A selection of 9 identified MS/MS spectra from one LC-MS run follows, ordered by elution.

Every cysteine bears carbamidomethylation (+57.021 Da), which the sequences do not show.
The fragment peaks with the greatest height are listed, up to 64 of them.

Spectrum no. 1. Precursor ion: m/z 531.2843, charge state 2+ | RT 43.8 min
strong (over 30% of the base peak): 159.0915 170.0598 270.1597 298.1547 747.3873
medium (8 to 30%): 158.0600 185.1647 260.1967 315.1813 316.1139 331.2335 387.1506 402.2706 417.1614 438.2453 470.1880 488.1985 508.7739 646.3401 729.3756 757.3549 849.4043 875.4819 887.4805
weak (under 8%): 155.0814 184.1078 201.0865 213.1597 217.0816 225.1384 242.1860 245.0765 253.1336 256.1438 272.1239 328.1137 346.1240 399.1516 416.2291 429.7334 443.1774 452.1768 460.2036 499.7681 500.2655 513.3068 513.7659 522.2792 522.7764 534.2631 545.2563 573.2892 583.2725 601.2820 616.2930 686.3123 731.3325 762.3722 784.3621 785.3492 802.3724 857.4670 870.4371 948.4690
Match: WKTDEAAIK
Confidence in the match: near certain
Other contenders: none
Fragment matches:
747.3873 y7
159.0915 immonium W
298.1547 b2-17
875.4819 y8
260.1967 y2
646.3401 y6
402.2706 y4
729.3756 y7-18
331.2335 y3
417.1614 internal TDEA
315.1813 b2
438.2453 y8^2+
387.1506 internal DEAA
316.1139 internal DEA
346.1240 internal TDE
802.3724 b7
217.0816 internal TD
522.7764 parent-17^2+
272.1239 internal EAA
429.7334 y8-17^2+
522.2792 parent-18^2+
245.0765 internal DE
242.1860 y2-18
857.4670 y8-18
785.3492 b7-17
731.3325 b6
784.3621 b7-18
513.3068 y5-18
416.2291 b3
201.0865 internal EA
328.1137 internal TDE-18

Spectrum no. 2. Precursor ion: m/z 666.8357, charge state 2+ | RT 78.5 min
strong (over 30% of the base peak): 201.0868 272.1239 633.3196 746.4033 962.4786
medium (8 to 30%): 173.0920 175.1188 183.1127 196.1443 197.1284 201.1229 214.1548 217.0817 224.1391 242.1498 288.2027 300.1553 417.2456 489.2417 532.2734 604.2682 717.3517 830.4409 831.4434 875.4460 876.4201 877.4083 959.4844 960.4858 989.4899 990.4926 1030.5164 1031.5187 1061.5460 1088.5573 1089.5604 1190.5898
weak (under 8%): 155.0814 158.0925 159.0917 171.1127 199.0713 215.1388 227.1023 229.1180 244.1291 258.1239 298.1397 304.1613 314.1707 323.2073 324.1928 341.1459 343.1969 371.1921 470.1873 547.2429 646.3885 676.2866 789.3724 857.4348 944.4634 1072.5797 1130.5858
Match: AAEVSEITDEIR
Confidence in the match: near certain
Other contenders: none
Fragment matches:
962.4786 y8
272.1239 b3
746.4033 y6
633.3196 y5
1061.5460 y9
175.1188 y1
875.4460 y7
288.2027 y2
417.2456 y3
201.1229 internal EV-28
197.1284 internal IT-18
532.2734 y4
217.0817 internal SE
1190.5898 y10
371.1921 b4
229.1180 internal EV
343.1969 a4
215.1388 internal IT
944.4634 y8-18
244.1291 a3
158.0925 y1-17
199.0713 internal SE-18
857.4348 y7-18
Another precursor seems to contribute: AEVAELLDGQER/2 at m/z 665.34, with b2 201.0868, b3 300.1553, y2 304.1613, y4 489.2417, y5 604.2682, y6 717.3517, y7 830.4409, y8 959.4844, y9 1030.5164

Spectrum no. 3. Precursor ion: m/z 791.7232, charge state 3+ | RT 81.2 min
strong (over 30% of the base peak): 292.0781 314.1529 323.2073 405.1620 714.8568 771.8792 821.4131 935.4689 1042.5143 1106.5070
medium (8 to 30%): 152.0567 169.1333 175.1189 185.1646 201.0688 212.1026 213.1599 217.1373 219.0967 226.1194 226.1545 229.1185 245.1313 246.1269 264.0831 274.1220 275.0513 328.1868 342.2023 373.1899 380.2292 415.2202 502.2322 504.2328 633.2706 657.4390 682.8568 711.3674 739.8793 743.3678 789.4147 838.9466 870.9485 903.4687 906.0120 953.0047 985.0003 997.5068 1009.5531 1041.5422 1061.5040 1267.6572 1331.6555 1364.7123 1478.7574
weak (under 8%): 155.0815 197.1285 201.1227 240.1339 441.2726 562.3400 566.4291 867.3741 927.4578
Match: MCLVEVVGGPPKPAASCAM(+15.99)QVR
Confidence in the match: near certain
Other contenders: none
Fragment matches:
292.0781 b2
1042.5143 b10
323.2073 internal PPK
405.1620 b3
1106.5070 y10
714.8568 y13^2+
771.8792 y15^2+
935.4689 y18^2+
821.4131 y16^2+
226.1545 internal PK
682.8568 b13^2+
789.4147 y16-64^2+
903.4687 y18-64^2+
373.1899 internal CLV
985.0003 y19^2+
739.8793 y15-64^2+
838.9466 y17-64^2+
953.0047 y19-64^2+
264.0831 a2
175.1189 y1
1041.5422 y20^2+
870.9485 y17^2+
342.2023 internal LVE
229.1185 internal VE
246.1269 internal CL-28
274.1220 internal CL
1267.6572 b12
1331.6555 y12
1478.7574 y15-64
743.3678 y14^2+
213.1599 internal LV
328.1868 internal VEV
504.2328 b4
633.2706 b5
380.2292 internal GPPK
502.2322 internal CLVE
711.3674 y14-64^2+
212.1026 internal GGP
1364.7123 b13
185.1646 internal LV-28
155.0815 internal GP
240.1339 internal PAA
201.1227 internal VE-28
441.2726 internal LVEV
867.3741 y7

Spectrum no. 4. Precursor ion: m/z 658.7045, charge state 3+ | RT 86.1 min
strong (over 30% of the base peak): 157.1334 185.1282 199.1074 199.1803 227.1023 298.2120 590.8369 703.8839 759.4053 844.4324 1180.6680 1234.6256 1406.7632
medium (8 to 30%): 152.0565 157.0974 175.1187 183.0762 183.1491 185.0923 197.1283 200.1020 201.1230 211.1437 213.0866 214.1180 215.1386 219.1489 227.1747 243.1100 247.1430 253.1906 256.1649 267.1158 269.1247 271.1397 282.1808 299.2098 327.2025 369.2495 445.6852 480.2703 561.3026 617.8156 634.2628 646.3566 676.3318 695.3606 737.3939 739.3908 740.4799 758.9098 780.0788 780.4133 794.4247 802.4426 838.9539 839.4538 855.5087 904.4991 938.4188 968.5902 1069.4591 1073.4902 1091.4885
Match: ALIAAQPEPDIDRPINLK
Confidence in the match: very likely
Other contenders: none
Fragment matches:
185.1282 b2
590.8369 y10^2+
157.1334 a2
1180.6680 y10
703.8839 y12^2+
227.1023 internal PE
298.2120 b3
1406.7632 y12
199.1074 internal PE-28
759.4053 y13-17^2+
199.1803 internal LI-28
1234.6256 b12
200.1020 internal AQ
758.9098 y13-18^2+
271.1397 internal AAQ
256.1649 internal IAA
740.4799 y6
227.1747 internal LI
968.5902 y8
211.1437 internal PI
369.2495 b4
183.1491 internal PI-28
794.4247 y14-18^2+
185.0923 internal PD-28
213.0866 internal PD
839.4538 y15^2+ isotope
646.3566 y11-18^2+
855.5087 y7
838.9539 y15^2+

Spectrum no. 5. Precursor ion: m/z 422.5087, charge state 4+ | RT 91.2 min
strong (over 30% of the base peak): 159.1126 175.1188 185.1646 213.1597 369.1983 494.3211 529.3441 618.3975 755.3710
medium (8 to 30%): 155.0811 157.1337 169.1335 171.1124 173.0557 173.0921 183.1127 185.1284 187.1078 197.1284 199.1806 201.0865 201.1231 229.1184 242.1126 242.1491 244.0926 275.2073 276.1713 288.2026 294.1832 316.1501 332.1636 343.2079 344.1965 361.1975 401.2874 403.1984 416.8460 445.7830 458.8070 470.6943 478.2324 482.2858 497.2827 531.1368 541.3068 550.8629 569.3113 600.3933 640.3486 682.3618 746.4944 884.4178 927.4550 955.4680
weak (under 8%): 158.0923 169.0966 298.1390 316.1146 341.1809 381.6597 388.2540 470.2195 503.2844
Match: ATSVEVLAGLKPVFKK
Confidence in the match: near certain
Other contenders: none
Fragment matches:
618.3975 y5
494.3211 y9^2+
173.0921 b2
458.8070 y8^2+
600.3933 y11^2+
242.1126 b3-18
275.2073 y2
746.4944 y6
155.0811 b2-18
550.8629 y10^2+
470.2195 b5-18
341.1809 b4-18

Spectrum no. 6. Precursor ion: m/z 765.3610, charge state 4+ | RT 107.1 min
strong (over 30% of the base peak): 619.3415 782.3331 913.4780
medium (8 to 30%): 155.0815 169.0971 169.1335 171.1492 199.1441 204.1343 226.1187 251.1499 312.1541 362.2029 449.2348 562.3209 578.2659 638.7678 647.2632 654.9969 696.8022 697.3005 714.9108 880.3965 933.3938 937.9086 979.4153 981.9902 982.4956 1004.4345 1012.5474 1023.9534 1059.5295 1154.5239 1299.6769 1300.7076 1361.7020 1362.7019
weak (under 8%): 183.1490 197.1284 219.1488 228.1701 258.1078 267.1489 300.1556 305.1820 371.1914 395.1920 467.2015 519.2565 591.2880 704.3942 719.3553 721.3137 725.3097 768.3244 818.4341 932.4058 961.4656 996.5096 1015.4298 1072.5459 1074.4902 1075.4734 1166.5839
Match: GVMPMHCSANHAVGNPVDTAVFFGLSGTGK
Confidence in the match: very likely
Other contenders: none
Fragment matches:
782.3331 b15^2+
913.4780 y9
619.3415 y7
449.2348 y5
1012.5474 y10
362.2029 y4
312.1541 internal PVD
169.1335 internal PV-28
204.1343 y2
937.9086 b18^2+
647.2632 b12^2+
697.3005 b13^2+ isotope
696.8022 b13^2+
562.3209 y6
880.3965 b17^2+
1023.9534 b20^2+
725.3097 b14^2+
1015.4298 b20-17^2+
305.1820 y3
197.1284 internal PV

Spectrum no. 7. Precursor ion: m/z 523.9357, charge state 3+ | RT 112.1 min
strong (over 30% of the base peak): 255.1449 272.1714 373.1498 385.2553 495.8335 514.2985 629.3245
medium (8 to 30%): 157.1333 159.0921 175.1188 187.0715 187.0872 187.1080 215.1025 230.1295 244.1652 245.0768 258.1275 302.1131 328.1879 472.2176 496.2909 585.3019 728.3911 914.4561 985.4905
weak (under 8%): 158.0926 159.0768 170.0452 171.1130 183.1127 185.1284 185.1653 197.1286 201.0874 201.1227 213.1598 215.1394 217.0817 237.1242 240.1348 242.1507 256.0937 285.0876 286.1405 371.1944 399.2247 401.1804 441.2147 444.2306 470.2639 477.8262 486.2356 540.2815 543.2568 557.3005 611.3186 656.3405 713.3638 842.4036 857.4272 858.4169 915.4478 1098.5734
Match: AWDVLAGEVDELPR
Confidence in the match: near certain
Other contenders: none
Fragment matches:
629.3245 y5
514.2985 y4
373.1498 b3
272.1714 y2
385.2553 y3
255.1449 y2-17
728.3911 y6
175.1188 y1
215.1025 internal DV
187.0715 internal GE
914.4561 y8
187.1080 internal DV-28
230.1295 a2
472.2176 b4
302.1131 internal WD
159.0921 immonium W
985.4905 y9
328.1879 internal DVL
245.0768 internal DE
496.2909 y4-18
157.1333 internal LA-28
585.3019 b5
399.2247 internal DVLA
185.1284 internal LA
213.1598 internal VL
217.0817 internal DE-28
159.0768 internal GE-28
158.0926 y1-17
401.1804 internal WDV
857.4272 y7
185.1653 internal VL-28
656.3405 b6
371.1944 internal LAGE
611.3186 y5-18
242.1507 internal LAG
286.1405 internal GEV
842.4036 b8
1098.5734 y10
713.3638 b7

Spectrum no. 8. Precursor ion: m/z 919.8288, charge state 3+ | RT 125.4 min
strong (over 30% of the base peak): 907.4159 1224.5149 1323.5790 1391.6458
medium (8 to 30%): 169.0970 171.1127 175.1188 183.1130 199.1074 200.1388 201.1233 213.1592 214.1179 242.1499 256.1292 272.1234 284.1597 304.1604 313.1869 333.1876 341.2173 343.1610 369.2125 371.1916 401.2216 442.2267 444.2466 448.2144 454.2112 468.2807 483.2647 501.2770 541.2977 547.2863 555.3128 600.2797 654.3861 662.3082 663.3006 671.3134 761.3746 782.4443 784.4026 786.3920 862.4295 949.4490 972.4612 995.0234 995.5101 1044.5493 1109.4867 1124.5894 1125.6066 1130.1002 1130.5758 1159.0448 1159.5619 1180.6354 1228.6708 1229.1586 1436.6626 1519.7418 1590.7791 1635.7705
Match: LSTPTGLVTLALAKPSSNVPFMMPER
Confidence in the match: very likely
Other contenders: none
Fragment matches:
1391.6458 y12
907.4159 y7
175.1188 y1
284.1597 b3-18
369.2125 internal PTGL
468.2807 internal PTGLV
1228.6708 y23^2+
183.1130 b2-18
1519.7418 y13
1590.7791 y14
1044.5493 y19^2+
201.1233 b2
995.0234 y18^2+
272.1234 internal PSS
454.2112 y7^2+
401.2216 y3
313.1869 internal KPS
256.1292 internal PTG
663.3006 y5
304.1604 y2

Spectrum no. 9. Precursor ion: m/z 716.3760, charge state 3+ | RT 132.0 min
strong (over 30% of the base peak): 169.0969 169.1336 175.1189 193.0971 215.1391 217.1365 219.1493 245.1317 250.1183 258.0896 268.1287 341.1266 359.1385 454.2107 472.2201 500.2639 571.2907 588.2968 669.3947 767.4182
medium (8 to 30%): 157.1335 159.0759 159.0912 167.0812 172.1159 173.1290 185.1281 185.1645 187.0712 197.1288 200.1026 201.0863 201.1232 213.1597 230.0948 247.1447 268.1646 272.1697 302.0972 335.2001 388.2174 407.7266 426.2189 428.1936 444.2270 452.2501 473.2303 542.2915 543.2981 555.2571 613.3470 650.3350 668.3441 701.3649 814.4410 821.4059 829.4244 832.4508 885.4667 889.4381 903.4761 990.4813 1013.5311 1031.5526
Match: VFGSVAGTLAQYAPVPCTIVP
Confidence in the match: very likely
Other contenders: none
Fragment matches:
341.1266 internal PCT-18
359.1385 internal PCT
571.2907 y5-18
215.1391 y2
472.2201 internal PCTI
454.2107 internal PVPC
219.1493 a2
767.4182 y7-18
701.3649 b8-18
543.2981 b6-18
668.3441 y6-18
814.4410 b9-18
247.1447 b2
197.1288 y2-18
1031.5526 b11
268.1646 internal APV
555.2571 internal PVPCT
1013.5311 b11-18
832.4508 b9

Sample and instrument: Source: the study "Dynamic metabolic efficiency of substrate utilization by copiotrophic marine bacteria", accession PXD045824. The study's record names Alteromonas macleodii and Ruegeria pomeroyi DSS-3. Recorded for this sample: strain: DSS-3; material: cells; medium: glucose + acetate. Peptides were generated by digestion with trypsin. What were the spectra measured on? Orbitrap Fusion.